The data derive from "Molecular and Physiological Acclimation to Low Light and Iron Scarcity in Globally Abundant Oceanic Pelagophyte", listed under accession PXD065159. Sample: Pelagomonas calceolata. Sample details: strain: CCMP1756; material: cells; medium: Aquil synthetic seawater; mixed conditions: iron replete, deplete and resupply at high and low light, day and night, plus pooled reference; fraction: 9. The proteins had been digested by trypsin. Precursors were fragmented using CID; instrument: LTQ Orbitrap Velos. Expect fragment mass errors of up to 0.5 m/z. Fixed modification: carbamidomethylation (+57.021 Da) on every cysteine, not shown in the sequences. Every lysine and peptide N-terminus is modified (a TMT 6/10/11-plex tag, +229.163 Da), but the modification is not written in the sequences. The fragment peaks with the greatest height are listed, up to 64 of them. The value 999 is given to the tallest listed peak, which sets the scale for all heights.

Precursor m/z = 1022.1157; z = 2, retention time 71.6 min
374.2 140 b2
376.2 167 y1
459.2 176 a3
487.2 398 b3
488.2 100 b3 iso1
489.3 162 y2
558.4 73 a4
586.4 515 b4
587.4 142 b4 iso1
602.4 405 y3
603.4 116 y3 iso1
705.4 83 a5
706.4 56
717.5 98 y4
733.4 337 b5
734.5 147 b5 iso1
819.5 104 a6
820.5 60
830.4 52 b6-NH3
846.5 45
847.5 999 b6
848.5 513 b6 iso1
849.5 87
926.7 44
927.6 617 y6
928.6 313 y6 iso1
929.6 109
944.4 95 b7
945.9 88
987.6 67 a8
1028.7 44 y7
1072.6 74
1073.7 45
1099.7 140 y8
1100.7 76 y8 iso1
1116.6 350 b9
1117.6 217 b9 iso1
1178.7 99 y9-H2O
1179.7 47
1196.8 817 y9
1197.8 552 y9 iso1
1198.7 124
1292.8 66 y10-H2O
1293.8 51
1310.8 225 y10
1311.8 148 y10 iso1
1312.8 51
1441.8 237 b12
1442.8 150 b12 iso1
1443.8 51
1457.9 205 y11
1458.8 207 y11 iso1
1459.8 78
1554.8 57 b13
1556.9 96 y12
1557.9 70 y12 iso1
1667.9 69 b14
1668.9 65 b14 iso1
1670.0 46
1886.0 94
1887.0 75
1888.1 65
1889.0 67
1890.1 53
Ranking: {"SGLVFNPATPLDILK": 0.99}
Elemental formula: C90[13C]8H161N19[15N]2O25; Theoretical neutral mass: 2042.2182 Da; Organism: Pelagomonas calceolata; Precursor neutral mass: 2042.217 Da; Order not fixed by the main ion series: S1-G2, P10-L11